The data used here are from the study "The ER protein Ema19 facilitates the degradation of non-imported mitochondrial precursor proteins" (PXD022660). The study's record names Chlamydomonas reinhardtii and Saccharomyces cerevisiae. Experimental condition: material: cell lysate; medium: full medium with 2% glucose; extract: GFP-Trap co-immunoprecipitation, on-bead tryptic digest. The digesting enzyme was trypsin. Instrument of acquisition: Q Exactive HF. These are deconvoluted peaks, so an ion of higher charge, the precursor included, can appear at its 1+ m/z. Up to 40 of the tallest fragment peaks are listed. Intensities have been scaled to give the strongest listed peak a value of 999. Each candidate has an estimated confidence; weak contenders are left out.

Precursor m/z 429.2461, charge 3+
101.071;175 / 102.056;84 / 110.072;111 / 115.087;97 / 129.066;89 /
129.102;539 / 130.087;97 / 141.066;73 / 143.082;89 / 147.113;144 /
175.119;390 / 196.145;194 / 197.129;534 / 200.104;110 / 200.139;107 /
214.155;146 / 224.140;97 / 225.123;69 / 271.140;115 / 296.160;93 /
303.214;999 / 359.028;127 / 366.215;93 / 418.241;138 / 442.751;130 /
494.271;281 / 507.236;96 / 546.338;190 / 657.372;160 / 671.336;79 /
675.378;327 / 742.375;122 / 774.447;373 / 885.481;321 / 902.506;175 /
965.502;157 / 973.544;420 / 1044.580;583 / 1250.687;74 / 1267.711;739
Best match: QLAAQVEKDKR
Probability correct: 0.99
Mods: none | Molecular formula: C54H96N18O18 | Calculated mass: 1284.7150 Da | Intensity explained: 65% | Cleavages seen: 9 of 10 | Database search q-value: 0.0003 | Protein's organism: Saccharomyces cerevisiae | Observed mass: 1284.716 Da | Stretches of unproven order: Q1-L2
Peak labels: 175.119: y1 +R; 303.214: y2 +K; 418.241: y3 +D; 546.338: y4 +K; 675.378: y5 +E; 774.447: y6 +V; 902.506: y7 +Q; 973.544: y8 +A; 1044.580: y9 +A; 657.372: y5-H2O; 885.481: y7-NH3; 442.751: y7-H2O++; 224.140: b2-H2O; 225.123: b2-NH3; 296.160: b3-NH3; 366.215: b4-H2O; 494.271: b5-H2O; 965.502: b9-H2O; 101.071: a1; 214.155: a2; 115.087: internal AA-CO; 143.082: internal AA; 200.104: internal AQ; 271.140: internal AAQ; 102.056: imm E